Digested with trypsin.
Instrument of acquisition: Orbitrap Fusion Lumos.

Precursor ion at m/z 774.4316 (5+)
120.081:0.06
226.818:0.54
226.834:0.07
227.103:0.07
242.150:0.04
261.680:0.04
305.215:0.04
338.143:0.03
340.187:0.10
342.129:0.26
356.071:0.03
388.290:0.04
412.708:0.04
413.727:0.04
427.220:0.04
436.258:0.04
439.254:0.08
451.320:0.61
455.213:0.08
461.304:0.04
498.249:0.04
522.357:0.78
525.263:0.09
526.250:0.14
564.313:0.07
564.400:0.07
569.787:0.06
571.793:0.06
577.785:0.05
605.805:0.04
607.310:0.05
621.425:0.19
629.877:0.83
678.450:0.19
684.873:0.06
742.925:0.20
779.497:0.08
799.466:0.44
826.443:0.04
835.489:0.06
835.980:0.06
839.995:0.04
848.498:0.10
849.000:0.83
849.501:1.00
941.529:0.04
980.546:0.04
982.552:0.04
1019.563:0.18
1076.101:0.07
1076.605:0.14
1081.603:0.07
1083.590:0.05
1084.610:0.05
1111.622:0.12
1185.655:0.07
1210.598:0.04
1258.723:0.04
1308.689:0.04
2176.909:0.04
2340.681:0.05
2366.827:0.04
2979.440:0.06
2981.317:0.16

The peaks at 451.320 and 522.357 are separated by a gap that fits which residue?
Measured gap 71.037 versus residue mass 71.037: a match to alanine (A).

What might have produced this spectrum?
(tmtpro)-MQYVK(tmtpro)PELVPEDLAFLQYTGGTTGVAK(tmtpro) (confidence 99%)

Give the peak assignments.
F immonium = 120.081, int(PE) = 227.103, int(LQ) = 242.150, y2++ = 261.680, intact tag = 305.215, int(PEL) = 340.187, int(PED) = 342.129, b1 = 436.258, int(PELV) = 439.254, y1 = 451.320, int(PEDL) = 455.213, y2 = 522.357, int(PEDLA) = 526.250, b2 = 564.313, y3 = 621.425, b5++ = 629.877, y4 = 678.450, y11-H2O++ = 684.873, b7++ = 742.925, y5 = 779.497, b8++ = 799.466, b4 = 826.443, b9-H2O++ = 839.995, b9++ = 849.000, b9++ M+1 = 849.501, b12++ = 1019.563, b13++ = 1076.101, b13++ M+1 = 1076.605, b14++ = 1111.622

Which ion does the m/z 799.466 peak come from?
The ion b8++ gives the peak at m/z 799.466; it corresponds to the first 8 residues (MQYVKPEL), charge 2+.

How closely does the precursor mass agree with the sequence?
The theoretical value, m/z 774.4336, yields a relative error of -2.5 ppm.

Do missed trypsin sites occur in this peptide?
There are none.